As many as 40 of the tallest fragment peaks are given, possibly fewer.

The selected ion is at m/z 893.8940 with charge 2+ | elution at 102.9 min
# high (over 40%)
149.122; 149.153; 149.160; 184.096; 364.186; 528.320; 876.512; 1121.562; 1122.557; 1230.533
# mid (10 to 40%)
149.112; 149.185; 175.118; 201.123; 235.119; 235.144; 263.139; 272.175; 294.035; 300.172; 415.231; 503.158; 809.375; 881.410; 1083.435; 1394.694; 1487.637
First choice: LWEQFSDMGFQQDR [90%]
Molecular formula: C79H111N21O25S
Calculated monoisotopic mass: 1785.7781 Da
Mass error: -2.6 ppm
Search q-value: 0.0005
From protein: Ubiquitin-associated protein 1-like (UBAP1L, F5GYI3)
Residues: 344-357
Measured neutral mass: 1785.773 Da
Residues whose order the peaks leave open: L1-W2, E3-Q4, S6-D7, M8-D13
Assignments:
  175.12 y1
  272.18 a2
  300.17 b2
  881.41 y7
  1083.44 y9
  1230.53 y10
  1487.64 y12

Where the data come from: This one is from Homo sapiens. Experimental condition: material: retinal pigment epithelium, organelle-enriched fraction; clinical group: no AMD (Minnesota Grading System stage 1). The digestion used trypsin. Run on Orbitrap Fusion Lumos.